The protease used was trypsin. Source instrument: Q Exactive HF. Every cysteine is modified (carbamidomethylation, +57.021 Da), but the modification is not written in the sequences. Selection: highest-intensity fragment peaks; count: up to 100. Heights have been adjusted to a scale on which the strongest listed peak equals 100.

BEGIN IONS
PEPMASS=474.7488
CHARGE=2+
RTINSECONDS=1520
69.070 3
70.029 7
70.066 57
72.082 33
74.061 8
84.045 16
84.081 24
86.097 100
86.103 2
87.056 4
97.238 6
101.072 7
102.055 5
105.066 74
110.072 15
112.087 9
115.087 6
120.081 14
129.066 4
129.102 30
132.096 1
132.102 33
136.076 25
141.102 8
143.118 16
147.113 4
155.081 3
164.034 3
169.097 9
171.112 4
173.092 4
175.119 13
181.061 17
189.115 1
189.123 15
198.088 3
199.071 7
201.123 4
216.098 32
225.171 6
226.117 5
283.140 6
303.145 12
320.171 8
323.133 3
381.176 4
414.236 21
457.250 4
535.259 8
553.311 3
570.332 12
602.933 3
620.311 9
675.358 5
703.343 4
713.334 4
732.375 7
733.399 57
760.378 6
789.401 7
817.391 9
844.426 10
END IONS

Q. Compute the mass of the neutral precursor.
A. 947.483 Da, found by subtracting 1.00728 from the m/z and multiplying the difference by 2.

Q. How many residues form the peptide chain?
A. Length: 9 residues.

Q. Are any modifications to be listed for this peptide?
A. No, nothing to report.

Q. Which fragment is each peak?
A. 132.102 = y1 | 189.123 = y2 | 414.236 = y5 | 570.332 = y6 | 733.399 = y7 | 216.098 = b2 | 535.259 = b4 | 703.343 = b6 | 760.378 = b7 | 817.391 = b8 | 171.112 = y2-H2O | 553.311 = y6-NH3 | 844.426 = y8-NH3 | 198.088 = b2-H2O | 199.071 = b2-NH3 | 675.358 = a6 | 732.375 = a7 | 789.401 = a8 | 129.066 = int(AG) | 141.102 = int(PA-CO) | 169.097 = int(PA) | 226.117 = int(PAG) | 283.140 = int(PAGG) | 320.171 = int(YR) | 70.066 = imm(P) | 84.045 = imm(Q-NH3) | 86.097 = imm(L/I) | 101.072 = imm(Q) | 112.087 = imm(R-NH3) | 136.076 = imm(Y)

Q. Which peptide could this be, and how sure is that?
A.
#1 SQYRPAGGL, 99%

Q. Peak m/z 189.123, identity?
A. The peak at m/z 189.123 is assigned to y2, which represents the last 2 residues (GL), charge 1+.

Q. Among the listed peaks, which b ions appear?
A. b2, b4, b6, b7 and b8.